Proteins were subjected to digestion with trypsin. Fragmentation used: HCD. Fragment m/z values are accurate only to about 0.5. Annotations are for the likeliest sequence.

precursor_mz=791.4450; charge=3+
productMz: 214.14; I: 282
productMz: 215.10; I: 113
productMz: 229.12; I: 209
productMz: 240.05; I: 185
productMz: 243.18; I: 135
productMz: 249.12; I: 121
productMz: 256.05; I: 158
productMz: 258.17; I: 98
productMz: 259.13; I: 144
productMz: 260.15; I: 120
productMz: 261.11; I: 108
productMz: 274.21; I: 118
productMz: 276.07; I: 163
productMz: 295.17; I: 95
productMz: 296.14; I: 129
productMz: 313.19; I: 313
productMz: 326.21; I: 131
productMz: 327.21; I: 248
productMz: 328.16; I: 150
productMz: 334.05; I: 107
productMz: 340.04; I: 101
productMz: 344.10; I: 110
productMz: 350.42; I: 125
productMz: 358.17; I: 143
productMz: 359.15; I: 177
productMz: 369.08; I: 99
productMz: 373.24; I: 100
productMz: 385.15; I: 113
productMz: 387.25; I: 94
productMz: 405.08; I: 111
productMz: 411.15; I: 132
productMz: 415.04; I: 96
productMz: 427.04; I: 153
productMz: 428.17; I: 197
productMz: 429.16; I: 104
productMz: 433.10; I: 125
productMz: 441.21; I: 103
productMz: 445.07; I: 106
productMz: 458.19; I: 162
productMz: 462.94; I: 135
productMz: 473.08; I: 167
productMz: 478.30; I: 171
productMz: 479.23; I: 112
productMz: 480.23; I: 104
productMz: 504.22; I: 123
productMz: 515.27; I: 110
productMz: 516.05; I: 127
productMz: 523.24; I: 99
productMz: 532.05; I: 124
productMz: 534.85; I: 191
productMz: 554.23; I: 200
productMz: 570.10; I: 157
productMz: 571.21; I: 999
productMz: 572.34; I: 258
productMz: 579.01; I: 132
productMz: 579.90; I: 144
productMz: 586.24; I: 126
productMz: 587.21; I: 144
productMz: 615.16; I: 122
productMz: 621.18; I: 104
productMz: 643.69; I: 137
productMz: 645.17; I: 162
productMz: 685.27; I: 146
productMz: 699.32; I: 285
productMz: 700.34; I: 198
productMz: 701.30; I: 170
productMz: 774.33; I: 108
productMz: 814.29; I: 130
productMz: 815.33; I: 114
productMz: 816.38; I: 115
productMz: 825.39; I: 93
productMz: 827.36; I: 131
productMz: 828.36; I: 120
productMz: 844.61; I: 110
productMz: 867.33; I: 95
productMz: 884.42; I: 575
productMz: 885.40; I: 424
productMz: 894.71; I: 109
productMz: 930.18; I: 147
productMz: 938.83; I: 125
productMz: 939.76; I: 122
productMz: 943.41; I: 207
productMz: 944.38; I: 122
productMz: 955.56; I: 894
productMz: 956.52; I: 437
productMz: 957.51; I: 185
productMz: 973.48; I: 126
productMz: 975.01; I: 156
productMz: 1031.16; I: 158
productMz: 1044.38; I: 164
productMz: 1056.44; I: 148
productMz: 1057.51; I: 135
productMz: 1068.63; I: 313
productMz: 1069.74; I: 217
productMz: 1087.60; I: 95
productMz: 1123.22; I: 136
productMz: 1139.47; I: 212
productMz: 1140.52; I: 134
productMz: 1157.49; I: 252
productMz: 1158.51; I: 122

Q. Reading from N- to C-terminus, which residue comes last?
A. R (arginine).

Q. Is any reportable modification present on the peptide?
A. No, nothing to report.

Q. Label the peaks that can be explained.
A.
276.07  y2
571.21  y5
699.32  y6
827.36  y7
884.42  y8
955.56  y9
1068.63  y10
844.61  y15²⁺
313.19  b3
428.17  b4
515.27  b5
586.24  b6
685.27  b7
814.29  b8
943.41  b9
1056.44  b10
1157.49  b11
358.17  y3-NH3
554.23  y5-NH3
295.17  b3-H2O
296.14  b3-NH3
411.15  b4-NH3
258.17  b5²⁺ or y2-H2O
572.34  y5 iso1
944.38  b9 iso1
956.52  y9 iso1
1069.74  y10 iso1
1158.51  b11 iso1

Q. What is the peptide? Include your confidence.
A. KAIDSAVEELTFIAGQKPVVTR 99%

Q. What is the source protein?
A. Large ribosomal subunit protein uL5 (rplE, P12877), residues 48 to 69.

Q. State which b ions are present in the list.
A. b3, b4, b5, b6, b7, b8, b9, b10 and b11.